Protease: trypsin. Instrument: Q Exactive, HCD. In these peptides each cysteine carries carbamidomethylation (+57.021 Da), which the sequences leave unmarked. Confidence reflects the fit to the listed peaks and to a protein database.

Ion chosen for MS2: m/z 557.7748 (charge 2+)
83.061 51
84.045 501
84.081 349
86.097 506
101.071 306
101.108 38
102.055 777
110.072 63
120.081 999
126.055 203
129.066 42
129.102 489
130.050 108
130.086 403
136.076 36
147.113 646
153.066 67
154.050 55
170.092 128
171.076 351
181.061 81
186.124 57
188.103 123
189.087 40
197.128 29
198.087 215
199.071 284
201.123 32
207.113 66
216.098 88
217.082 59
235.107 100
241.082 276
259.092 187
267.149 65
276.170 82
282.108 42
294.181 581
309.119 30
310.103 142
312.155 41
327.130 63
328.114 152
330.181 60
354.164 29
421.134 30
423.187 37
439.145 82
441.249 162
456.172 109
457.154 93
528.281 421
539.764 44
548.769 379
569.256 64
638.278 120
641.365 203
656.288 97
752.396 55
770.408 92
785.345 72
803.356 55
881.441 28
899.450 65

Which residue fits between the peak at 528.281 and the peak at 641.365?
The residue mass of leucine or isoleucine (L/I) is 113.084, which matches the gap of 113.084.

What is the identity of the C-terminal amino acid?
Lysine (K).

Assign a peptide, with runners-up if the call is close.
QSEELSFFK (firm, 99%)

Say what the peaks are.
84.045 is imm. E-H2O; 84.081 is imm. K-NH3; 86.097 is imm. L/I; 101.071 is a1; 101.108 is imm. K; 102.055 is imm. E; 120.081 is imm. F; 129.102 is y1-H2O; 130.086 is y1-NH3; 147.113 is y1; 188.103 is a2; 189.087 is int SE-CO; 198.087 is b2-H2O; 199.071 is b2-NH3; 201.123 is int LS; 207.113 is int SF-CO; 216.098 is b2; 217.082 is int SE; 235.107 is int SF; 241.082 is int EE-H2O; 259.092 is int EE; 276.170 is y2-H2O; 294.181 is y2; 327.130 is b3-H2O; 328.114 is b3-NH3; 441.249 is y3; 456.172 is b4-H2O; 457.154 is b4-NH3; 528.281 is y4; 548.769 is parent-H2O^2; 569.256 is b5-H2O; 641.365 is y5; 656.288 is b6-H2O; 752.396 is y6-H2O; 770.408 is y6; 803.356 is b7-H2O; 881.441 is y7-H2O; 899.450 is y7

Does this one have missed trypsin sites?
It has none.

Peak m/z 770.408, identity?
m/z 770.408 is due to y6, that is, the last 6 residues (ELSFFK), charge 1+.

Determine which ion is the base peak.
The m/z 120.081 peak is imm. F, meaning the immonium ion of phenylalanine.

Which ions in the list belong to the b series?
b2.